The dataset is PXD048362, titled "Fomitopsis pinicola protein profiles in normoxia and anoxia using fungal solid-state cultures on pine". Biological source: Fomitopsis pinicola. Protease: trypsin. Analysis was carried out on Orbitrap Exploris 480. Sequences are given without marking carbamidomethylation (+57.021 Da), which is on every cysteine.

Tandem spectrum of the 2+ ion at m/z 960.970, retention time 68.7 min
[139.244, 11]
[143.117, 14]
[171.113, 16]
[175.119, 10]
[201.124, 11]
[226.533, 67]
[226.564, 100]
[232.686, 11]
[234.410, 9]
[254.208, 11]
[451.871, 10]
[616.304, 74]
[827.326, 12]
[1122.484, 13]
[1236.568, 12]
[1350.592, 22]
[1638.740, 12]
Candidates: {"AVLSSIDLNNYDPEQSR": "strong"}
Molecular formula: C81H129N23O31 | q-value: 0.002 | Protein: isopentenyl-diphosphate Delta-isomerase (FOMPIDRAFT_1114318, S8EM01) | Order not fixed by the main ion series: A1-V2, L3-I6, D7-L8, N9-D12, P13-S16
Explained peaks: 143.12: a2+, 171.11: b2+, 175.12: y1+, 616.30: y5+, 1122.48: y9+, 1350.59: y11+